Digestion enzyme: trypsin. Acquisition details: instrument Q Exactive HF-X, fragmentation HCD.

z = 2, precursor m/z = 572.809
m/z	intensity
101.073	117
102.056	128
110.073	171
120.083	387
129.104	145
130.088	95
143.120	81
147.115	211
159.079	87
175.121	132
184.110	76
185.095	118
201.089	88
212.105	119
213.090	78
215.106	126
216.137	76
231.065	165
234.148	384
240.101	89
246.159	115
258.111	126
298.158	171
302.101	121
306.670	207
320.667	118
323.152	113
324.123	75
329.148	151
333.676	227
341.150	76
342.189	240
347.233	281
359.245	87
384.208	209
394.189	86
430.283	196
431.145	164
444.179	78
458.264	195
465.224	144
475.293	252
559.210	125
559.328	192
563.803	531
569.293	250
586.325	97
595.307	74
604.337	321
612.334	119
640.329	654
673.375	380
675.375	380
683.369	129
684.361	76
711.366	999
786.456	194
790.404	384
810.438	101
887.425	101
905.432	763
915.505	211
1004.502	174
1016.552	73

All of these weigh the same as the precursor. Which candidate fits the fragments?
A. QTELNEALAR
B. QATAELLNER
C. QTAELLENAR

A, which is QTELNEALAR. Count the b and y ions that match: 9 for A, 2 for B and 4 for C.

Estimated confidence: confident
Interpreted peaks:
ion	m/z
a1	101.073
imm(E)	102.056
y1	175.121
b2-H2O	212.105
b2-NH3	213.090
y2	246.159
b3-H2O	341.150
y3	359.245
y4	430.283
y5	559.328
prec-H2O++	563.803
y6	673.375
y7	786.456
y8	915.505
y9	1016.552
Likely interfering peptide: FVHGQAAVDDAEQLSK (3+), giving y1 147.115, y2 234.148, y3 347.233, b3 384.208, y4 475.293, b5 569.293, y5 604.337, b6 640.329, y6 675.375, b7 711.366, y7 790.404, b8 810.438, y8 905.432, y9 1004.502